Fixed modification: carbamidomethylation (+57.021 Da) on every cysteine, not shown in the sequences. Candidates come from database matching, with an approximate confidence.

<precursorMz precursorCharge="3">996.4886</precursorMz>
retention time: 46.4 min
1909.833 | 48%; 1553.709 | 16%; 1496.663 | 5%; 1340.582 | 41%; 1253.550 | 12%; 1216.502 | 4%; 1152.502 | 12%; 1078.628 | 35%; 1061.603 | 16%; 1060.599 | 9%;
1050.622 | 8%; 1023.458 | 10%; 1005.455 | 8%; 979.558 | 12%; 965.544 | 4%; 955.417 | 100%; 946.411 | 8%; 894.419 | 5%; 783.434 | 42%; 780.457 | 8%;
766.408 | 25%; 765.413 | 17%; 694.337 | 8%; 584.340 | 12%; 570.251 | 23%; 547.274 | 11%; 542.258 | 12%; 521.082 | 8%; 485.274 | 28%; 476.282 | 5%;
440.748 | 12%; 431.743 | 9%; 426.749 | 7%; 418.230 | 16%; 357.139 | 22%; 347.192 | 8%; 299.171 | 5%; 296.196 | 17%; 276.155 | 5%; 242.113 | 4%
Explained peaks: 276.155 -> y2 +EK; 347.192 -> y3 +A; 418.230 -> y4 +A; 547.274 -> y5 +E; 694.337 -> y6 +F; 894.419 -> y8 +EA; 1023.458 -> y9 +E; 1152.502 -> y10 +E; 1253.550 -> y11 +T; 1340.582 -> y12 +S; 1496.663 -> y14 +GV; 1553.709 -> y15 +G; 1909.833 -> y19; 955.417 -> y19^2; 299.171 -> b3 +QAV; 783.434 -> b8; 440.748 -> b9^2 +P; 979.558 -> b10 +V; 1078.628 -> b11 +V; 1005.455 -> y9-H2O; 946.411 -> y19-H2O^2; 766.408 -> b8-NH3; 431.743 -> b9-H2O^2; 1061.603 -> b11-NH3; 242.113 -> int(PGS); 296.196 -> int(PVV); 357.139 -> int(PGSD)
Peptide matches: {"QAVKDAGIPVVPGSDGGVSTEEEAFEAAEK": "99%"}
Molecular formula: C128H203N33O49
Calculated monoisotopic mass: 2986.4407 Da
Mass error: +1.1 ppm
Explained intensity: 78%
Bond coverage: 17 of 29
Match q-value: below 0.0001
Protein's organism: Caulobacter vibrioides

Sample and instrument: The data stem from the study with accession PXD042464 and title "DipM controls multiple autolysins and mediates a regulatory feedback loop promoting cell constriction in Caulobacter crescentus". Sample: Caulobacter vibrioides. Proteins were cut into peptides with trypsin. MS/MS on Q Exactive Plus, fragmentation by HCD.